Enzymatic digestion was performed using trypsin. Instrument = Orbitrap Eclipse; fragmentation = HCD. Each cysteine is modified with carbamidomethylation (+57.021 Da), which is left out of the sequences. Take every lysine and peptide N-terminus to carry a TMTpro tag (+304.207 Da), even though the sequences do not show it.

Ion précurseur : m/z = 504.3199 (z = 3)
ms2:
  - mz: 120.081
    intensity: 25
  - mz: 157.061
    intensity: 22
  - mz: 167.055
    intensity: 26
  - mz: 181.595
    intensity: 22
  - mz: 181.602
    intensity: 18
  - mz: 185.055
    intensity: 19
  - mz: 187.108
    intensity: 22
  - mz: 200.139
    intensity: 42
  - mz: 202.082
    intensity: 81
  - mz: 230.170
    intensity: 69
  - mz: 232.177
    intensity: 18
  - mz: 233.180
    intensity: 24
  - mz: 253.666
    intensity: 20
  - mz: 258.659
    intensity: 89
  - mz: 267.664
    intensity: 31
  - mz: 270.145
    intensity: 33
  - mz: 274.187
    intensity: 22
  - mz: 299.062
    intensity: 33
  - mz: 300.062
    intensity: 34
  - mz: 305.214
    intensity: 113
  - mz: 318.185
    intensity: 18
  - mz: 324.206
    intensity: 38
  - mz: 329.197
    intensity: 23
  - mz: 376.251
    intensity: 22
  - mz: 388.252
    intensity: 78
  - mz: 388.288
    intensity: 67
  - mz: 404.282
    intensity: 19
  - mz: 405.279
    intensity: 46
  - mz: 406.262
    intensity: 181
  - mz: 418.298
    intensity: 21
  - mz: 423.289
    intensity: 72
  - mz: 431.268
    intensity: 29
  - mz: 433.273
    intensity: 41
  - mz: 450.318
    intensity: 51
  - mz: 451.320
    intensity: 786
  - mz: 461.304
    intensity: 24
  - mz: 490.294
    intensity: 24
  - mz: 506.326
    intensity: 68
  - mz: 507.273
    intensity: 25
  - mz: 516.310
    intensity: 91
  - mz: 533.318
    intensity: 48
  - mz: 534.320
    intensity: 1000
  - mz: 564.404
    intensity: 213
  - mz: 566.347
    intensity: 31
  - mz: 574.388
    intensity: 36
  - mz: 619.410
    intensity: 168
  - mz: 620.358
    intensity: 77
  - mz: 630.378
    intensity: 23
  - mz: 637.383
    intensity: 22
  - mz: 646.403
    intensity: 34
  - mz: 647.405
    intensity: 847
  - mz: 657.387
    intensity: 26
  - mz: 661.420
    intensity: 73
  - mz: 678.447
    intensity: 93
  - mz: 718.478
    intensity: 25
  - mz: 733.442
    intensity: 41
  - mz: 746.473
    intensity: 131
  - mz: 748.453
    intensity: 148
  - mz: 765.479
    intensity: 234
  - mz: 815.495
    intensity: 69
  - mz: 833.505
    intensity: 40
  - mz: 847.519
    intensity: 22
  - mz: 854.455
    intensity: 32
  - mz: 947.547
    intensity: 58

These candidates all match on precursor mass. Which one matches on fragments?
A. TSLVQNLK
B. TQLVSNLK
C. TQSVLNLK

It is B, TQLVSNLK. The b and y ions that match come to 6 for A, 10 for B and 7 for C.

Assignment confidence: high
Identified fragments: {"451.320": "y1", "564.404": "y2", "678.447": "y3", "765.479": "y4", "406.262": "b1", "534.320": "b2", "647.405": "b3", "746.473": "b4", "833.505": "b5", "947.547": "b6", "661.420": "y3-17", "748.453": "y4-17", "847.519": "y5-17", "516.310": "b2-18", "630.378": "b3-17", "815.495": "b5-18", "506.326": "a2", "619.410": "a3", "718.478": "a4", "187.108": "int(VS)", "202.082": "int(SN)", "305.214": "intact tag"}